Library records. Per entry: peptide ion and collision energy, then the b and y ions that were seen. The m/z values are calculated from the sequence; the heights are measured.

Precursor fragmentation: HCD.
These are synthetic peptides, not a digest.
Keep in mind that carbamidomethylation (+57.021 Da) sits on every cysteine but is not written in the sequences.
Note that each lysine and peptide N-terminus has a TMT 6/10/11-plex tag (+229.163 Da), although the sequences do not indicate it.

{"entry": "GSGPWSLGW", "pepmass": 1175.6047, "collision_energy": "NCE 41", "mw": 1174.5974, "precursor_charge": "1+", "Mz": [205.097, 262.119, 287.192, 374.224, 431.245, 528.298, 714.377, 801.409, 914.493], "rel_int": [3, 6, 39, 60, 100, 22, 45, 35, 2], "annotation": ["y1", "y2", "b1", "b2", "b3", "b4", "b5", "b6", "b7"]}

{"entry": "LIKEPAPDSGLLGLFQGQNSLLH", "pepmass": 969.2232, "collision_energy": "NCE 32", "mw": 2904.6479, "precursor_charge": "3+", "Mz": [156.077, 269.161, 343.254, 382.245, 407.302, 456.338, 469.277, 471.823, 520.349, 522.267, 555.868, 583.320, 604.394, 661.908, 663.862, 705.424, 711.378, 733.935, 768.400, 790.477, 813.596, 847.019, 875.529, 896.458, 898.471, 932.071, 942.639, 1005.606, 1043.527, 1069.635, 1098.146, 1110.729, 1156.611, 1162.175, 1213.632, 1219.196, 1225.666, 1262.712, 1282.208, 1319.254, 1322.808, 1326.716, 1375.797, 1409.840, 1579.946, 1583.854, 1693.030, 1750.052, 1795.934], "rel_int": [94, 42, 14, 8, 7, 8, 7, 28, 8, 2, 60, 11, 3, 79, 3, 15, 2, 44, 19, 97, 7, 76, 100, 8, 6, 96, 18, 51, 23, 38, 17, 23, 4, 17, 31, 12, 5, 21, 5, 19, 8, 10, 28, 4, 6, 13, 7, 3, 6], "annotation": ["y1", "y2", "b1", "y3", "b3(2+)", "b2", "y4", "b4(2+)", "b5(2+)", "y9(2+)", "b6(2+)", "y5", "b7(2+)", "b8(2+)", "y12(2+)", "b9(2+)", "y6", "b10(2+)", "y7", "b11(2+)", "b3", "b12(2+)", "b13(2+)", "y8", "y17(2+)", "b14(2+)", "b4", "b15(2+)", "y9", "b16(2+)", "b17(2+)", "b6", "y10", "b18(2+)", "y11", "b19(2+)", "y21(2+)", "b20(2+)", "y22(2+)", "b21(2+)", "b8", "y12", "b22(2+)", "b9", "b11", "y15", "b12", "b13", "y17"]}

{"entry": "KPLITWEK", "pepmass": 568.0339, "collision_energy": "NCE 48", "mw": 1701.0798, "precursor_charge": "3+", "Mz": [294.218, 342.744, 376.276, 399.286, 455.828, 505.318, 506.352, 587.428, 684.481, 691.398, 792.445, 797.565, 905.529, 910.649, 1011.697, 1018.613, 1115.666], "rel_int": [66, 48, 100, 94, 33, 76, 20, 66, 7, 37, 40, 17, 9, 8, 4, 4, 12], "annotation": ["b1(2+)", "b2(2+)", "y1", "b3(2+)", "b4(2+)", "y2", "b5(2+)", "b1", "b2", "y3", "y4", "b3", "y5", "b4", "b5", "y6", "y7"]}

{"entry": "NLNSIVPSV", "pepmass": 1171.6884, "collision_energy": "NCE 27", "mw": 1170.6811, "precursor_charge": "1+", "Mz": [302.171, 344.213, 457.297, 571.340, 658.372, 771.456, 870.525, 1054.609], "rel_int": [1, 2, 4, 6, 9, 40, 100, 3], "annotation": ["y3", "b1", "b2", "b3", "b4", "b5", "b6", "b8"]}

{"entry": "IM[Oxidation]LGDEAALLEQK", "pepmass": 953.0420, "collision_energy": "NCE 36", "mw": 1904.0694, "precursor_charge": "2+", "Mz": [343.254, 376.276, 490.290, 504.334, 603.374, 633.377, 660.395, 746.461, 775.422, 859.545, 904.465, 930.582, 975.502, 1001.619, 1046.539, 1130.662, 1159.623, 1245.689, 1272.707, 1302.710, 1401.750, 1415.794, 1529.808, 1562.830], "rel_int": [100, 68, 31, 84, 9, 68, 5, 58, 21, 38, 14, 34, 13, 28, 21, 40, 14, 9, 7, 31, 5, 17, 3, 3], "annotation": ["b1", "y1", "b2", "y2", "b3", "y3", "b4", "y4", "b5", "y5", "b6", "y6", "b7", "y7", "b8", "y8", "b9", "y9", "b10", "y10", "b11", "y11", "b12", "y12"]}

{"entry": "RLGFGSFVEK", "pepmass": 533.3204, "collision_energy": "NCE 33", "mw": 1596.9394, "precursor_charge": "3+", "Mz": [193.639, 250.181, 278.692, 302.697, 352.226, 376.231, 376.276, 380.737, 386.271, 424.253, 497.787, 505.318, 547.321, 604.387, 611.843, 751.455, 760.467, 838.487, 847.499, 895.509, 994.567, 1093.636, 1222.678], "rel_int": [4, 1, 2, 5, 3, 2, 39, 7, 2, 16, 41, 100, 36, 49, 20, 11, 3, 3, 4, 3, 7, 2, 2], "annotation": ["b1(2+)", "b2(2+)", "b3(2+)", "y3(2+)", "b4(2+)", "y4(2+)", "y1", "b5(2+)", "b1", "b6(2+)", "b7(2+)", "y2", "b8(2+)", "y3", "b9(2+)", "y4", "b5", "y5", "b6", "y6", "b7", "b8", "b9"]}

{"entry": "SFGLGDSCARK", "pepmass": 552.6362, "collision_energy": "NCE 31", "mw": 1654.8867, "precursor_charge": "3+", "Mz": [302.211, 317.202, 376.276, 425.742, 464.271, 511.766, 596.819, 634.376, 640.816, 670.353, 691.398, 806.425, 893.457], "rel_int": [2, 4, 7, 100, 3, 2, 4, 3, 2, 6, 2, 33, 2], "annotation": ["y3(2+)", "b1", "y1", "y5(2+)", "b2", "y7(2+)", "y9(2+)", "b4", "b10(2+)", "y10(2+)", "b5", "b6", "b7"]}

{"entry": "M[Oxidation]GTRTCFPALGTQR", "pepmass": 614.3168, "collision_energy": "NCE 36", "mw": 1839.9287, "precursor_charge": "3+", "Mz": [175.119, 303.178, 346.192, 371.714, 377.206, 396.715, 404.225, 461.247, 476.731, 550.265, 574.331, 634.310, 645.368, 653.838, 690.852, 704.362, 719.363, 732.872, 742.421, 769.886, 792.424, 889.489, 1049.520, 1150.567], "rel_int": [50, 4, 3, 17, 2, 2, 2, 19, 4, 6, 21, 13, 26, 35, 6, 9, 10, 63, 100, 4, 2, 18, 13, 13], "annotation": ["y1", "y2", "b4(2+)", "y7(2+)", "b1", "b5(2+)", "y3", "y4", "b6(2+)", "b7(2+)", "y5", "b9(2+)", "y6", "y11(2+)", "b10(2+)", "y12(2+)", "b11(2+)", "y13(2+)", "y7", "b12(2+)", "b5", "y8", "y9", "y10"]}

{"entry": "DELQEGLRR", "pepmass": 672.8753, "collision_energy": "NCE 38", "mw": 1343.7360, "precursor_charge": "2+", "Mz": [175.119, 331.220, 345.197, 436.259, 474.240, 500.780, 501.326, 585.819, 587.324, 630.368, 715.382, 844.425, 871.511, 901.446, 1000.553, 1014.531, 1170.632], "rel_int": [100, 2, 23, 3, 19, 22, 5, 23, 12, 2, 16, 18, 4, 12, 5, 9, 16], "annotation": ["y1", "y2", "b1", "y7(2+)", "b2", "y8(2+)", "y4", "b8(2+)", "b3", "y5", "b4", "b5", "y7", "b6", "y8", "b7", "b8"]}

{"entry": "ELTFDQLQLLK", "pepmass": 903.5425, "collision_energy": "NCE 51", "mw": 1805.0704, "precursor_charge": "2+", "Mz": [359.213, 376.276, 472.297, 489.360, 573.345, 602.444, 720.413, 835.440, 963.498], "rel_int": [100, 20, 33, 7, 21, 2, 4, 24, 4], "annotation": ["b1", "y1", "b2", "y2", "b3", "y3", "b4", "b5", "b6"]}

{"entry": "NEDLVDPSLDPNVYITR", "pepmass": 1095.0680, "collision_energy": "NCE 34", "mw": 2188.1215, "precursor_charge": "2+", "Mz": [175.119, 276.167, 344.213, 389.251, 473.256, 552.314, 588.283, 651.382, 701.367, 800.435, 801.430, 862.478, 915.462, 977.505, 1099.547, 1212.631, 1274.674, 1327.658, 1389.701, 1488.769, 1601.853], "rel_int": [5, 2, 6, 1, 8, 3, 35, 1, 15, 16, 5, 100, 71, 2, 1, 1, 37, 17, 3, 1, 1], "annotation": ["y1", "y2", "b1", "y3", "b2", "y4", "b3", "y5", "b4", "b5", "y14(2+)", "y7", "b6", "y8", "b8", "b9", "y11", "b10", "y12", "y13", "y14"]}

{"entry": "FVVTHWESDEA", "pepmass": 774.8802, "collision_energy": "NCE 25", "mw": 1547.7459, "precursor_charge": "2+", "Mz": [377.239, 407.245, 421.157, 476.307, 500.284, 550.199, 564.806, 575.375, 608.322, 665.835, 676.423, 730.356, 736.278, 813.482, 873.337, 974.385, 999.561, 1128.604], "rel_int": [2, 17, 2, 3, 25, 5, 72, 7, 22, 71, 12, 100, 10, 27, 4, 3, 8, 2], "annotation": ["b1", "b5(2+)", "y4", "b2", "b6(2+)", "y5", "b7(2+)", "b3", "b8(2+)", "b9(2+)", "b4", "b10(2+)", "y6", "b5", "y7", "y8", "b6", "b7"]}

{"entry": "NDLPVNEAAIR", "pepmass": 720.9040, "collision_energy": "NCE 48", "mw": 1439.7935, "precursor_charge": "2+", "Mz": [175.119, 288.203, 344.213, 359.240, 430.277, 459.240, 559.320, 572.324, 669.377, 673.363, 768.445, 772.431, 869.484, 882.488, 982.568, 1011.531], "rel_int": [41, 5, 20, 3, 15, 100, 2, 44, 8, 1, 9, 1, 5, 4, 6, 2], "annotation": ["y1", "y2", "b1", "y3", "y4", "b2", "y5", "b3", "b4", "y6", "b5", "y7", "y8", "b6", "y9", "b7"]}

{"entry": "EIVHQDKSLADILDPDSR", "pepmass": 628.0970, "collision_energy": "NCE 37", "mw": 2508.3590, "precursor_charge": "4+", "Mz": [175.119, 237.619, 262.151, 354.716, 359.213, 377.178, 418.745, 436.927, 465.938, 472.297, 474.231, 476.258, 503.633, 527.312, 565.654, 571.365, 589.258, 603.349, 641.043, 647.008, 654.887, 679.386, 698.403, 702.342, 708.424, 754.945, 779.936, 790.464, 815.426, 837.449, 847.978, 901.478, 904.520, 930.453, 951.510, 961.062, 1001.490, 1018.575], "rel_int": [6, 7, 82, 12, 7, 3, 9, 11, 22, 17, 77, 10, 11, 12, 100, 39, 13, 6, 2, 1, 2, 8, 3, 12, 9, 3, 3, 3, 5, 3, 21, 4, 2, 5, 2, 1, 5, 2], "annotation": ["y1", "y4(2+)", "y2", "b4(2+)", "b1", "y3", "b5(2+)", "b7(3+)", "b8(3+)", "b2", "y4", "b6(2+)", "b9(3+)", "b10(3+)", "b11(3+)", "b3", "y5", "b12(3+)", "b13(3+)", "y15(3+)", "b7(2+)", "b14(3+)", "b8(2+)", "y6", "b4", "b9(2+)", "y12(2+)", "b10(2+)", "y7", "y13(2+)", "b11(2+)", "y14(2+)", "b12(2+)", "y8", "b6", "b13(2+)", "y9", "b14(2+)"]}